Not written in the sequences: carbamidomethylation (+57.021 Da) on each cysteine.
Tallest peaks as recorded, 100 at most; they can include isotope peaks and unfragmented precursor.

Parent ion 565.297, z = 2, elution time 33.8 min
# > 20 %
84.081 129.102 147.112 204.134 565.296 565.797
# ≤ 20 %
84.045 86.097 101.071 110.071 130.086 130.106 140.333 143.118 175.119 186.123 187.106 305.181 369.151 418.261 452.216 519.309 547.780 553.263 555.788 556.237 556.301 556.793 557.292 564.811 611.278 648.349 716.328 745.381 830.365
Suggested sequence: [Gln->pyro-Glu]-QNQKETLTGK [99%]
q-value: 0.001 | Source protein: Aluminum tubes, isoform G (alt, Q960Y8) | Residues: 275-284 | Observed mass: 1128.579 Da | Stretches of unproven order: Q1-K4
Assignments: 147.112 -> y1+, 204.134 -> y2+, 305.181 -> y3+, 418.261 -> y4+, 519.309 -> y5+, 648.349 -> y6+, 611.278 -> b5+, 129.102 -> y1-H2O+, 130.086 -> y1-NH3+, 186.123 -> y2-H2O+, 187.106 -> y2-NH3+, 84.045 -> a1+, 565.296 -> parent++, 84.081 -> imm K-NH3, 86.097 -> imm L/I, 101.071 -> imm Q, 130.106 -> y1-H2O+ isotope, 565.797 -> parent++ isotope

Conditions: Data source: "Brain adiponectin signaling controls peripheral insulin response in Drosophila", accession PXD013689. The specimen is from Drosophila melanogaster. Conditions of this sample: material: whole larvae lysate; extract: anti-Myc immunoprecipitation. Digestion: trypsin. Data were collected on Q Exactive.